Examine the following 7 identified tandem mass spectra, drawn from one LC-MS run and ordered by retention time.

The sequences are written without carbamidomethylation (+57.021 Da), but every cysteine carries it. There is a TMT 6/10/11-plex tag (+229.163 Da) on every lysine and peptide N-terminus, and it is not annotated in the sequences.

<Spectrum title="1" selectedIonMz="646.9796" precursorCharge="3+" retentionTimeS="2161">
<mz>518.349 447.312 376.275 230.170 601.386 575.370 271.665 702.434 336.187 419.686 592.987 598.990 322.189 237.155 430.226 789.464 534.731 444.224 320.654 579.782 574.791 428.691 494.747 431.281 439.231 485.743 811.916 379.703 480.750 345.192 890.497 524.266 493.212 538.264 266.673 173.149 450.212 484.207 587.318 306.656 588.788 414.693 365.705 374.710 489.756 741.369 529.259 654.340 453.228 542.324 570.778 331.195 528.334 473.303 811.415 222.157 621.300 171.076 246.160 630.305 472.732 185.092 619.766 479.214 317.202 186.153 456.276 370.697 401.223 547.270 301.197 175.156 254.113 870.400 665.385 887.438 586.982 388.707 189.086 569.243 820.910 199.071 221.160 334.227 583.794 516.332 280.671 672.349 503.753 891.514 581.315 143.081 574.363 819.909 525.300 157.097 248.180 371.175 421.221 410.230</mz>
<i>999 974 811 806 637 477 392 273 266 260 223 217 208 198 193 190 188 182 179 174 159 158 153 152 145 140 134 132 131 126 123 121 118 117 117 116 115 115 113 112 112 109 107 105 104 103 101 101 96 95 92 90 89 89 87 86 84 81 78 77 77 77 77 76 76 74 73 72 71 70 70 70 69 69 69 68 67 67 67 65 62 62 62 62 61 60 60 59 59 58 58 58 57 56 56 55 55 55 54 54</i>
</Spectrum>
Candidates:
* SRS[Phospho]ESETSTM[Oxidation]AAK (90%)
* SRSES[Phospho]ETSTM[Oxidation]AAK (10%)
Positional isomers that this scan does not fully resolve.
Modified residues: phosphorylation on S3 and oxidation on M10 | Theoretical neutral mass: 1937.9171 Da | Share of listed intensity explained: 53% | Source protein: Protein ARK2N (ARK2N, Q96B23)
Fragment matches for the leading candidate:
ion	m/z
y1+	376.275
y2+	447.312
y3+	518.349
y4+	665.385
b1+	317.202
b2+	473.303
b2++	237.155
b3++	320.654
b5++	428.691
b6++	493.212
y4-CH4SO+	601.386
y5-CH4SO+	702.434
y5-H2O++	374.710
y6-CH4SO+	789.464
b2-NH3+	456.276
b3-H3PO4+	542.324
b3-H3PO4++	271.665
b4-H3PO4++	336.187
b5-H3PO4++	379.703
b5-H2O++	419.686
b6-H3PO4+	887.438
b6-H3PO4++	444.224
b6-H2O++	484.207
b7-H3PO4++	494.747
b7-H2O++	534.731
b8-H3PO4++	538.264
b9-H3PO4++	588.788
cleaved tag	230.170

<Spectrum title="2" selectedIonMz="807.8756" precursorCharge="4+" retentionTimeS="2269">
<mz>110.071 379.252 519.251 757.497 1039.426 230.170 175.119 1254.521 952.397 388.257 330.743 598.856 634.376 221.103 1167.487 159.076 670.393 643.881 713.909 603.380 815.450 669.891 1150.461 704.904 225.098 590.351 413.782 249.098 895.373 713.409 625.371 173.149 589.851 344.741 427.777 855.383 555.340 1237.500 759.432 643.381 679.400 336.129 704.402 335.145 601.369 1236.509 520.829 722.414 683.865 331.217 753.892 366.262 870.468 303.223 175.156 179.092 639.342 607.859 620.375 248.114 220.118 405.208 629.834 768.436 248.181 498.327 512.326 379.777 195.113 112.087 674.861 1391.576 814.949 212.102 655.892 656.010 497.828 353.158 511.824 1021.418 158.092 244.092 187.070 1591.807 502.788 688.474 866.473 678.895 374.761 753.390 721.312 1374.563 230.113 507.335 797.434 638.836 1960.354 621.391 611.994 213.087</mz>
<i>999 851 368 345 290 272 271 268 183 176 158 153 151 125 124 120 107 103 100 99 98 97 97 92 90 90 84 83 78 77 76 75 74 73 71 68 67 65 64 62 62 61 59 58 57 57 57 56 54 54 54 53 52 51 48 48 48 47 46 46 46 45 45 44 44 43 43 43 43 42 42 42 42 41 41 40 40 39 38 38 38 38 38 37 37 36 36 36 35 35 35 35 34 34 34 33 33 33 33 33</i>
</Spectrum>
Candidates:
* TKS[Phospho]PPASSAASADQHSQSGSSSDNTER (99%)
Modified residues: phosphorylation on S3 | Theoretical neutral mass: 3227.4734 Da | Share of listed intensity explained: 67% | Source protein: YY1-associated factor 2 (YAF2, Q8IY57)
Fragment matches:
ion	m/z
y1+	175.119
y3+	405.208
y4+	519.251
y6+	721.312
y8+	895.373
y9+	952.397
y10+	1039.426
y11+	1167.487
y12+	1254.521
y13+	1391.576
b1+	331.217
b2+	688.474
b2++	344.741
y1-NH3+	158.092
y10-H2O+	1021.418
y11-NH3+	1150.461
y12-H2O+	1236.509
y12-NH3+	1237.500
b3-H3PO4+	757.497
b3-H3PO4++	379.252
b4-H3PO4++	427.777
b6-H3PO4++	511.824
b7-H3PO4++	555.340
b8-H3PO4++	598.856
b8-H2O++	638.836
b9-H3PO4++	634.376
b10-H3PO4++	669.891
b11-H3PO4++	713.409
b11-H2O++	753.390
b14-H3PO4++	870.468
a1+	303.223
int AS	159.076
int AD	187.070
int PP	195.113
int SAA-H2O	212.102
int HS	225.098
int SAA	230.113
int DQ	244.092
int QHS-H2O	335.145
int QHS	353.158
immonium H	110.071
immonium R-NH3	112.087
cleaved tag	230.170
b6-H3PO4++ isotope	512.326
b8-H2O++ isotope	639.342
b10-H3PO4++ isotope	670.393
b11-H3PO4++ isotope	713.909
b11-H2O++ isotope	753.892

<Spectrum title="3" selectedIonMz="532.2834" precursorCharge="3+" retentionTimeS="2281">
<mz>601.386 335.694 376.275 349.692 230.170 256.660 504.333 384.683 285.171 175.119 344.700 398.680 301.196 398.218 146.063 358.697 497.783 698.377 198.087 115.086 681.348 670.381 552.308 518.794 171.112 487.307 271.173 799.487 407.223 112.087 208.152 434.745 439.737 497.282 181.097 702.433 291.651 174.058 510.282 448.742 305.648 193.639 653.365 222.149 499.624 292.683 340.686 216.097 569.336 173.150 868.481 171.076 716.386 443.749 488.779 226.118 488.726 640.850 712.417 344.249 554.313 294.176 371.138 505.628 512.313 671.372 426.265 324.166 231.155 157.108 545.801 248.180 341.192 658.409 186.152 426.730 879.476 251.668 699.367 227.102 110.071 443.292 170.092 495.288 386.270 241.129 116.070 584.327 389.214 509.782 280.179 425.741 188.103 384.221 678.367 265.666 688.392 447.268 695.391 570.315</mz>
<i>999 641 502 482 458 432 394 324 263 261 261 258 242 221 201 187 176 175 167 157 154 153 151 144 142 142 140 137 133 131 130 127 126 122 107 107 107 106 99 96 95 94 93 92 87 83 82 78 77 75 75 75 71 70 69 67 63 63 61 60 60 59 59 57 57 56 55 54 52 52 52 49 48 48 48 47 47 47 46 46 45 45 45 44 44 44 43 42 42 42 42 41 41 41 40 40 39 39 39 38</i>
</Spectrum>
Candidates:
* RGS[Phospho]GEPTPQK (99%)
Modified residues: phosphorylation on S3 | Theoretical neutral mass: 1593.8282 Da | Share of listed intensity explained: 47% | Source protein: Pecanex-like protein 3 (PCNX3, Q9H6A9)
Fragment matches:
ion	m/z
y1+	376.275
y2+	504.333
y3+	601.386
y3++	301.196
y4+	702.433
y5+	799.487
b1+	386.270
b1++	193.639
b2+	443.292
b2++	222.149
b3++	305.648
b5++	398.680
y2-NH3+	487.307
y3-NH3++	292.683
b2-NH3+	426.265
b3-H3PO4+	512.313
b3-H3PO4++	256.660
b4-H3PO4+	569.336
b4-H3PO4++	285.171
b5-H3PO4+	698.377
b5-H3PO4++	349.692
b6-H3PO4++	398.218
b7-H3PO4++	448.742
b7-H2O++	488.726
precursor-H3PO4+++	499.624
int PQ	226.118
int EP	227.102
immonium R-NH3	112.087
cleaved tag	230.170

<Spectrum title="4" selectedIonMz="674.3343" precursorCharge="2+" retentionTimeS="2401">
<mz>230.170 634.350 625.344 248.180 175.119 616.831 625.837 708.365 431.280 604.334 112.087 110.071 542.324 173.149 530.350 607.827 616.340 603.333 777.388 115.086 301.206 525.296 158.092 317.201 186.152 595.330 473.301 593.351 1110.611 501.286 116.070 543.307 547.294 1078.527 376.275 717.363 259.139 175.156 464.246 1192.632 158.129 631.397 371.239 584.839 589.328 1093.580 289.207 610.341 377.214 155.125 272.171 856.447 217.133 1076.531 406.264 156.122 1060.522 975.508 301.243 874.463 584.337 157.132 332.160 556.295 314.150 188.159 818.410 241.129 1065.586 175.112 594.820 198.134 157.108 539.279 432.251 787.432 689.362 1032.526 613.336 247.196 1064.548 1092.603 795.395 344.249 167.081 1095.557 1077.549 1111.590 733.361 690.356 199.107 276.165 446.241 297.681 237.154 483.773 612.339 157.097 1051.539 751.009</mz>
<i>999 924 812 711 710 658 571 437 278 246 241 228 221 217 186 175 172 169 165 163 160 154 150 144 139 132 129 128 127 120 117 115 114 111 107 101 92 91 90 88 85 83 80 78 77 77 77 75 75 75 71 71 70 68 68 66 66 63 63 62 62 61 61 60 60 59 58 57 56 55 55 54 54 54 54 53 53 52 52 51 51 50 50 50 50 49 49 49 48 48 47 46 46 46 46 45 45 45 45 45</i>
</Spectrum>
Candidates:
* SRS[Phospho]PFSTTR (95%)
Modified residues: phosphorylation on S3 | Theoretical neutral mass: 1346.6547 Da | Share of listed intensity explained: 32% | Source protein: E3 ubiquitin-protein ligase Praja-1 (PJA1, Q8NG27)
Fragment matches:
ion	m/z
y1+	175.119
y2+	276.165
y3+	377.214
y4+	464.246
y6+	708.365
b1+	317.201
b2+	473.301
y1-H2O+	157.108
y1-NH3+	158.092
y2-NH3+	259.139
y6-H2O+	690.356
y7-H3PO4+	777.388
b3-H3PO4+	542.324
a1+	289.207
precursor-H3PO4++	625.344
int PFS-H2O	314.150
int PFS	332.160
immonium R-NH3	112.087
cleaved tag	230.170

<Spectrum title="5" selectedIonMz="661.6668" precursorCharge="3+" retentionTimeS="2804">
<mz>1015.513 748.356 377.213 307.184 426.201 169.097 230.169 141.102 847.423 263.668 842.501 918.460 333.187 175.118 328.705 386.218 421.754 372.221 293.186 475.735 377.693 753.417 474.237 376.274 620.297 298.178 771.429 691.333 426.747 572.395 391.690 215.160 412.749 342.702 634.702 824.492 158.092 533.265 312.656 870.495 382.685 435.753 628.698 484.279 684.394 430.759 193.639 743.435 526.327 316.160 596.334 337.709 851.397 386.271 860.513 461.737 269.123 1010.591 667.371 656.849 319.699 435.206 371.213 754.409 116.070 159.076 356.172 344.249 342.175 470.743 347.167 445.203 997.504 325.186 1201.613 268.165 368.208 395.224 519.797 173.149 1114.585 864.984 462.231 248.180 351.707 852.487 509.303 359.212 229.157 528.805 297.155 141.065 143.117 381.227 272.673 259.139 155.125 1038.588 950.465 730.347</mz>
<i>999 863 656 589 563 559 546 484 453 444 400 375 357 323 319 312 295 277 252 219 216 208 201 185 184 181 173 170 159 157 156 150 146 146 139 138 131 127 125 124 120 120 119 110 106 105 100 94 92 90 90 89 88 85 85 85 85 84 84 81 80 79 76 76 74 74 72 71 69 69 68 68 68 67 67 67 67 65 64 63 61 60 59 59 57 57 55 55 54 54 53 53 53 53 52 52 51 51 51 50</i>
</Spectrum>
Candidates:
* RAS[Phospho]SASVPAVGASAEGTR (95%)
Modified residues: phosphorylation on S3 | Theoretical neutral mass: 1981.9785 Da | Share of listed intensity explained: 62% | Source protein: Pantothenate kinase 2, mitochondrial (PANK2, Q9BZ23)
Fragment matches:
ion	m/z
y1+	175.118
y3+	333.187
y4+	462.231
y5+	533.265
y6+	620.297
y7+	691.333
y8+	748.356
y9+	847.423
y10+	918.460
y11+	1015.513
y12+	1114.585
y13+	1201.613
b1+	386.271
b1++	193.639
b2++	229.157
b3++	312.656
b4++	356.172
b5++	391.690
b6++	435.206
y1-NH3+	158.092
y2-NH3+	259.139
y3-NH3+	316.160
y4-NH3+	445.203
y8-H2O+	730.347
y11-H2O+	997.504
b3-H3PO4+	526.327
b3-H3PO4++	263.668
b4-H3PO4++	307.184
b4-H2O++	347.167
b5-H3PO4+	684.394
b5-H3PO4++	342.702
b5-H2O++	382.685
b6-H3PO4+	771.429
b6-H2O+	851.397
b6-H3PO4++	386.218
b6-H2O++	426.201
b7-H3PO4+	870.495
b7-H2O+	950.465
b7-H3PO4++	435.753
b7-H2O++	475.735
b8-H3PO4++	484.279
b9-H3PO4+	1038.588
b9-H3PO4++	519.797
int SA-H2O	141.065
int PA-CO	141.102
int SA	159.076
int PA	169.097
int VPA	268.165
int PAVG	325.186
cleaved tag	230.169

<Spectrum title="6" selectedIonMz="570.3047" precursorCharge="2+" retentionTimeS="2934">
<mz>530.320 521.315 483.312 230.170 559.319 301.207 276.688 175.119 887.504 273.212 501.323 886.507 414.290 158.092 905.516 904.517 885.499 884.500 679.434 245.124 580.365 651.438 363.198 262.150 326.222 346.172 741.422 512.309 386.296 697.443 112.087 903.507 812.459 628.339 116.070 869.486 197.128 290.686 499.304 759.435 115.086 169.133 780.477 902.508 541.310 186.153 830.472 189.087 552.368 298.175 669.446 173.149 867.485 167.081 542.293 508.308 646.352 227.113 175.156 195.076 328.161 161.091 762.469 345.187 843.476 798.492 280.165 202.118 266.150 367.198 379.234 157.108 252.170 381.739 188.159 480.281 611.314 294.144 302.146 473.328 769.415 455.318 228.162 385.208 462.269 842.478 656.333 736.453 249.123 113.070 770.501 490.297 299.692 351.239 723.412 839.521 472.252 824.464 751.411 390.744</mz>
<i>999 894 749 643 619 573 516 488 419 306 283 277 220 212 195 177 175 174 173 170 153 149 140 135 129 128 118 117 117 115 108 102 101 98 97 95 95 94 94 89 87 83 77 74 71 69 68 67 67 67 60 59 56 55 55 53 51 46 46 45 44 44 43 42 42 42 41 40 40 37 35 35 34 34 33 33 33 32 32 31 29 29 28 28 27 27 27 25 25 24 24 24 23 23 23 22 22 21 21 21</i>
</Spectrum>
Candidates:
* ALS[Phospho]PVTSR (99%)
Modified residues: phosphorylation on S3 | Theoretical neutral mass: 1138.5950 Da | Share of listed intensity explained: 52% | Source protein: E1A-binding protein p400 (EP400, Q96L91)
Fragment matches:
ion	m/z
y1+	175.119
y2+	262.150
y3+	363.198
y4+	462.269
y5+	559.319
y5++	280.165
b1+	301.207
b2+	414.290
y1-H2O+	157.108
y1-NH3+	158.092
y2-NH3+	245.124
y3-H2O+	345.187
y3-NH3+	346.172
y5-H2O+	541.310
y5-NH3+	542.293
y6-H3PO4+	628.339
y7-H3PO4+	741.422
b3-H3PO4+	483.312
b4-H3PO4+	580.365
b5-H3PO4+	679.434
b6-H3PO4+	780.477
a1+	273.212
a2+	386.296
precursor-H3PO4++	521.315
int TS-CO	161.091
int PV-CO	169.133
int TS	189.087
int PV	197.128
int PVT	298.175
int PVTS	385.208
immonium R-NH3	112.087
cleaved tag	230.170

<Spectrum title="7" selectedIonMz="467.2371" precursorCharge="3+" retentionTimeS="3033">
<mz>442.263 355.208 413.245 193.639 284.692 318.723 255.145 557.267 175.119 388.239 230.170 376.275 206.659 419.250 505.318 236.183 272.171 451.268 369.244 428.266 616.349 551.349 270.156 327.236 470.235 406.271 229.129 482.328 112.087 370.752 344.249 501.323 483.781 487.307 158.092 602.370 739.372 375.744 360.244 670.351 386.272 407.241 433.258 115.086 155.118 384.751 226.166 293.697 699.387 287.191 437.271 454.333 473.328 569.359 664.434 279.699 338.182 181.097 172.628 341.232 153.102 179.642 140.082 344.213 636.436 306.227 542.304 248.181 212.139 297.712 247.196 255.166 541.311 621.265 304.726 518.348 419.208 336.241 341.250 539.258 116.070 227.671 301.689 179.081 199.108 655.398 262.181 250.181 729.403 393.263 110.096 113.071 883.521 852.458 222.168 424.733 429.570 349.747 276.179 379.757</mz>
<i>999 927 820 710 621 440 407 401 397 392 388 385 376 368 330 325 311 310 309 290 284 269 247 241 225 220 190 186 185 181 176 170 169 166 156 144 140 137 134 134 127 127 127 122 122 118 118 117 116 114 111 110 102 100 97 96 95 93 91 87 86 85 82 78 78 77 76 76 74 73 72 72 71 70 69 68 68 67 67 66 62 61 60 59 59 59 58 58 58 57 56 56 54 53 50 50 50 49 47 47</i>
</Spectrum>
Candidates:
* RIS[Phospho]LSDM[Oxidation]PR (95%)
Modified residues: phosphorylation on S3 and oxidation on M7 | Theoretical neutral mass: 1398.6893 Da | Share of listed intensity explained: 37% | Source protein: MYND-type zinc finger-containing chromatin reader ZMYND8 (ZMYND8, Q9ULU4)
Fragment matches:
ion	m/z
y1+	175.119
y2+	272.171
y3+	419.208
y5+	621.265
b1+	386.272
b1++	193.639
b2++	250.181
y1-NH3+	158.092
y2-NH3+	255.145
y3-CH4SO+	355.208
y4-CH4SO+	470.235
y5-CH4SO+	557.267
y6-CH4SO+	670.351
b2-NH3+	482.328
b3-H3PO4++	284.692
b4-H3PO4++	341.232
b5-H3PO4++	384.751
b5-H2O++	424.733
b6-H3PO4+	883.521
b6-H3PO4++	442.263
immonium R-NH3	112.087
cleaved tag	230.170

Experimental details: The sample was taken from Homo sapiens. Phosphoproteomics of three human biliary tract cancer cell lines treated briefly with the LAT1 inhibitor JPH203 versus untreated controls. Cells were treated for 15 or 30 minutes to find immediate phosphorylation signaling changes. Sample conditions: material: biliary tract cancer cells; strain: KKU-100; time: 15 min; extract: Fe(III)-IMAC phosphopeptide enrichment. The digesting enzyme was trypsin. Which instrument? Q Exactive.